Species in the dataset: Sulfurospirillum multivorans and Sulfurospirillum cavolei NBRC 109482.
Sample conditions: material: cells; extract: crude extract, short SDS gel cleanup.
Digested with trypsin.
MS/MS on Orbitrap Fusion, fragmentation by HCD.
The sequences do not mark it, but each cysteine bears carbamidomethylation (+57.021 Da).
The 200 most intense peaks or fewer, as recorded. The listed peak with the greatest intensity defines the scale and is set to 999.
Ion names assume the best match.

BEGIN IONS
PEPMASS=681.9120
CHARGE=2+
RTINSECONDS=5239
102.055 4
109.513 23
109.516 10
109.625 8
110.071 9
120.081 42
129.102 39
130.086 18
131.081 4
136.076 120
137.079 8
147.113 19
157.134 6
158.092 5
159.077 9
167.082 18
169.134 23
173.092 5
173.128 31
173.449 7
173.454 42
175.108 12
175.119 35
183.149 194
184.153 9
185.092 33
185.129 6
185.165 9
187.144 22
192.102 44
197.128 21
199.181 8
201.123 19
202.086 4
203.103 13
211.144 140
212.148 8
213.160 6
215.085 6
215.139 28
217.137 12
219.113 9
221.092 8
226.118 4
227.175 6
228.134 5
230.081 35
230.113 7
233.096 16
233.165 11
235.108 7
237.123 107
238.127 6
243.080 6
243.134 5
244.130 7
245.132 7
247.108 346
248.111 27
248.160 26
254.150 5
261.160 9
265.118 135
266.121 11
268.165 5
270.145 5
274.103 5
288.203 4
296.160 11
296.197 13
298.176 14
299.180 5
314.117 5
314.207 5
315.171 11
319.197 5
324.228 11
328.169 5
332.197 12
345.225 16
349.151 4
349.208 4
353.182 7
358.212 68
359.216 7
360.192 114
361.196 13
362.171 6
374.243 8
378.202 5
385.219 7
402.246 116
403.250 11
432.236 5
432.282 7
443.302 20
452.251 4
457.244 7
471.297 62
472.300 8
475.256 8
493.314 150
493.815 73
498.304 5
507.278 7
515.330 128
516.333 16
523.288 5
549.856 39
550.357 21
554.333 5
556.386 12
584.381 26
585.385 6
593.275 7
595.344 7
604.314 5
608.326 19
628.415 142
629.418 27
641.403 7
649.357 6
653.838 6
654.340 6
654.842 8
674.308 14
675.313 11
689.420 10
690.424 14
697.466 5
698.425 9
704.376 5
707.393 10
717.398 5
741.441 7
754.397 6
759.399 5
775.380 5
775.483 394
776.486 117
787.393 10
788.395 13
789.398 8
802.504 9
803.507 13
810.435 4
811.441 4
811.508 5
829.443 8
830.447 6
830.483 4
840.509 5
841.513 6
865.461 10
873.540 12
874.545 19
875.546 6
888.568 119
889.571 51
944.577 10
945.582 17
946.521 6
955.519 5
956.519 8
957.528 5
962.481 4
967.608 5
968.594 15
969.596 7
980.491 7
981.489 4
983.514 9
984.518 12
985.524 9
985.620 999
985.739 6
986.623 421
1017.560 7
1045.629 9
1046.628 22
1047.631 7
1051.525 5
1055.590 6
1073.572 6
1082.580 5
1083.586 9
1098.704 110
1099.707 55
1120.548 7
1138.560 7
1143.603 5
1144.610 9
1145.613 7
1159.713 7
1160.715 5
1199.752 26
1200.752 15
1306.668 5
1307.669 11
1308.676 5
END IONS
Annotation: 175.119 -> y1 | 288.203 -> y2 | 345.225 -> y3 | 402.246 -> y4 | 515.330 -> y5 | 628.415 -> y6 | 775.483 -> y7 | 888.568 -> y8 | 985.620 -> y9 | 493.314 -> y9++ | 1098.704 -> y10 | 549.856 -> y10++ | 1199.752 -> y11 | 265.118 -> b2 | 378.202 -> b3 | 475.256 -> b4 | 158.092 -> y1-NH3 | 385.219 -> y4-NH3 | 498.304 -> y5-NH3 | 968.594 -> y9-NH3 | 247.108 -> b2-H2O | 360.192 -> b3-H2O | 457.244 -> b4-H2O | 717.398 -> b6-H2O | 830.483 -> b7-H2O | 237.123 -> a2 | 183.149 -> internal LP-CO | 187.144 -> internal TL-CO | 197.128 -> internal TL-H2O | 199.181 -> internal LL-CO | 211.144 -> internal LP | 215.139 -> internal TL | 227.175 -> internal LL | 228.134 -> internal LGG | 233.165 -> internal IF-CO | 261.160 -> internal IF | 324.228 -> internal LPI | 358.212 -> internal PIF | 374.243 -> internal IFL | 471.297 -> internal LPIF | 584.381 -> internal PIFLL | 641.403 -> internal PIFLLG | 120.081 -> immonium F | 136.076 -> immonium Y | 137.079 -> immonium Y M+1 | 184.153 -> internal LP-CO M+1 | 212.148 -> internal LP M+1 | 238.127 -> a2 M+1 | 248.111 -> b2-H2O M+1 | 266.121 -> b2 M+1 | 359.216 -> internal PIF M+1 | 361.196 -> b3-H2O M+1 | 403.250 -> y4 M+1 | 472.300 -> internal LPIF M+1 | 493.815 -> y9++ M+1 | 516.333 -> y5 M+1 | 550.357 -> y10++ M+1 | 585.385 -> internal PIFLL M+1 | 629.418 -> y6 M+1 | 776.486 -> y7 M+1 | 889.571 -> y8 M+1 | 969.596 -> y9-NH3 M+1 | 986.623 -> y9 M+1 | 1099.707 -> y10 M+1 | 1200.752 -> y11 M+1
Likeliest peptide: YTLPIFLLGGIR
Reliability: 0.99
Mods: none; Calculated mass: 1361.8071 Da; Protein match: Nitrilase superfamily protein (SMUL_0659, A0AA86DXE0); Protein positions: 128-139; Organism: Sulfurospirillum multivorans
Likely also present: TTLTAAISAVLATK (2+), giving 147.113 -> y1 | 203.103 -> b2 | 248.160 -> y2 | 319.197 -> y3 | 432.282 -> y4 | 689.420 -> y7 | 802.504 -> y8 | 873.540 -> y9 | 944.577 -> y10 | 1045.629 -> y11